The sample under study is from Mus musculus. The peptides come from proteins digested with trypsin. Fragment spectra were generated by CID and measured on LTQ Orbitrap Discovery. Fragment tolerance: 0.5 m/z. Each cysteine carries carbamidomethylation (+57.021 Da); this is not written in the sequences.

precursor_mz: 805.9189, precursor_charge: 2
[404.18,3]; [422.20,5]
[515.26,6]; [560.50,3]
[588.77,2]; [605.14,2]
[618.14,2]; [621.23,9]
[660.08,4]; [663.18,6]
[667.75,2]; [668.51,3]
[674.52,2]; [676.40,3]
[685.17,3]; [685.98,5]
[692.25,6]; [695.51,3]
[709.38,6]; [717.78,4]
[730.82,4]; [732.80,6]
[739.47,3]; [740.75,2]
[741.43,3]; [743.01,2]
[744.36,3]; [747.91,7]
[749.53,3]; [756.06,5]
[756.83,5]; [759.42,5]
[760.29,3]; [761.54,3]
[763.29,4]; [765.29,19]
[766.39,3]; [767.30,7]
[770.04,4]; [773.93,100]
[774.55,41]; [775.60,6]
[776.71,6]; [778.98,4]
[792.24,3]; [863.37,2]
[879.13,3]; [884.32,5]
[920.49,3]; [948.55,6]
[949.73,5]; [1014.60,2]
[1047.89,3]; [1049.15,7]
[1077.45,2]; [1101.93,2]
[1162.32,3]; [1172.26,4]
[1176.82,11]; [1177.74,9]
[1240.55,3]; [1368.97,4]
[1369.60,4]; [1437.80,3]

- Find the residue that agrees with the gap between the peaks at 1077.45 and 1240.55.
  gap=163.10; residue=tyrosine (Y); residue mass=163.06

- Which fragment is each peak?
  621.23 = y9 2+, 663.18 = b5, 692.25 = y5, 948.55 = y7, 1077.45 = y8, 1240.55 = y9, 1369.60 = y10

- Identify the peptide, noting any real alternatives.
  * IQEYEKQLEKM[+15.9949]R - high

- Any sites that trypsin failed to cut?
  Yes, 2: after K6 and K10.